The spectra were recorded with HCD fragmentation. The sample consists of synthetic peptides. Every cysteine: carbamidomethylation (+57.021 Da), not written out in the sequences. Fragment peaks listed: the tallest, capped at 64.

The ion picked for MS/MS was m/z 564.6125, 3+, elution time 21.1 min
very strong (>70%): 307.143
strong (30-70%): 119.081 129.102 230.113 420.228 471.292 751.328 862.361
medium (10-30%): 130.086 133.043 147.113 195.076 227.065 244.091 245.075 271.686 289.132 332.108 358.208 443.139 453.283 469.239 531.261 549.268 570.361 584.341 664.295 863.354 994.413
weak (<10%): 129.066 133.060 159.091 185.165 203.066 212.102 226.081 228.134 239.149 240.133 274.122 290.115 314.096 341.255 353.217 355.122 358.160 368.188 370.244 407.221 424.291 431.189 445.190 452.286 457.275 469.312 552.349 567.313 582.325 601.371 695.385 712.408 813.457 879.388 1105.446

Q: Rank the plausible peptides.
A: TQKLVQDQSDELCK [very strong, 99%]

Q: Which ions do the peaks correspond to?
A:
147.113 y1 +K
307.143 y2 +C
420.228 y3 +L
549.268 y4 +E
664.295 y5 +D
751.328 y6 +S
879.388 y7 +Q
994.413 y8 +D
230.113 b2 +TQ
358.208 b3 +K
471.292 b4 +L
570.361 b5 +V
129.102 y1-H2O
130.086 y1-NH3
289.132 y2-H2O
290.115 y2-NH3
531.261 y4-H2O
862.361 y7-NH3
431.189 y7-H2O^2
1105.446 y9-NH3
212.102 b2-H2O
453.283 b4-H2O
552.349 b5-H2O
203.066 int. SD
227.065 int. DE-H2O
228.134 int. VQ
244.091 int. QD
245.075 int. DE
274.122 int. LC
314.096 int. SDE-H2O
332.108 int. SDE
341.255 int. KLV
358.160 int. DEL
370.244 int. QKL
445.190 int. SDEL
469.312 int. QKLV
133.043 C(cam) immonium